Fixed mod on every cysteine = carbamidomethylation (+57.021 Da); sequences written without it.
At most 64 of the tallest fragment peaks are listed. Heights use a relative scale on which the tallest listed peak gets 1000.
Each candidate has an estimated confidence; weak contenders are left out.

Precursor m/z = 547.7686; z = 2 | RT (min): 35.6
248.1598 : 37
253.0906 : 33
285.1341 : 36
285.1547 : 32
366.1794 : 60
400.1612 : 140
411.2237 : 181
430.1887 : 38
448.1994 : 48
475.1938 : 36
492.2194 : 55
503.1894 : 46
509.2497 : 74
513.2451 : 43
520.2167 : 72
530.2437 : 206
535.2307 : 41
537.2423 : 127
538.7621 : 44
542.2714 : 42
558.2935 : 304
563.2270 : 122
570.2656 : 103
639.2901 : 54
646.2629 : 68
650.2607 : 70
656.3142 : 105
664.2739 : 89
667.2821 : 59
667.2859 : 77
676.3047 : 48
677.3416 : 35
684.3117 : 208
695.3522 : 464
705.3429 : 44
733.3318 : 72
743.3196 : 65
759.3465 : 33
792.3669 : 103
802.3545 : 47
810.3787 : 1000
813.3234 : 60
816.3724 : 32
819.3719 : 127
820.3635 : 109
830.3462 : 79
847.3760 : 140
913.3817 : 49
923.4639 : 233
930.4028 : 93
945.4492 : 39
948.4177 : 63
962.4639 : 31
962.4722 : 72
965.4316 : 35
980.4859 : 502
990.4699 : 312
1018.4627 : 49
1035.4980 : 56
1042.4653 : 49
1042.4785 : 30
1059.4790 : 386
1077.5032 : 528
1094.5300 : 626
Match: NGIDHFYTK
Certainty: confident
Molecular formula: C50H71N13O15; Calculated mass: 1093.5193 Da; Intensity explained: 62%; Cleavages seen: 8 of 8; Neutral mass: 1093.523 Da; Peptide ends: one end was not made by the enzyme; Order not shown by the fragments: none
Fragment matches: 248.1598 = y2 | 285.1341 = internal HF | 285.1547 = b3 | 366.1794 = internal IDH | 400.1612 = internal DHF | 411.2237 = y3 | 448.1994 = internal HFY | 509.2497 = a5 | 513.2451 = internal IDHF | 520.2167 = b5-NH3 | 537.2423 = b5 | 538.7621 = precursor-H2O^2 | 558.2935 = y4 | 563.2270 = internal DHFY | 656.3142 = a6 | 667.2821 = b6-NH3 | 677.3416 = y5-H2O | 684.3117 = b6 | 695.3522 = y5 | 792.3669 = y6-H2O | 810.3787 = y6 | 830.3462 = b7-NH3 | 847.3760 = b7 | 923.4639 = y7 | 930.4028 = b8-H2O | 948.4177 = b8 | 962.4722 = y8-H2O | 980.4859 = y8 | 1094.5300 = precursor

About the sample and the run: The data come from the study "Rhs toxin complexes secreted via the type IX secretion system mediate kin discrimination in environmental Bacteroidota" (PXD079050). The biological source of the sample is Chryseobacterium nematophagum. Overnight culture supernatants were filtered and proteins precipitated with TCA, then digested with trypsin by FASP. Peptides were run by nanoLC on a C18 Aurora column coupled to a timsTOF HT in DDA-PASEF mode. The sample: material: culture supernatant (secreted proteins); genotype: wild type; time: overnight culture; extract: TCA precipitation. The peptides come from proteins digested with trypsin. The data come from timsTOF HT.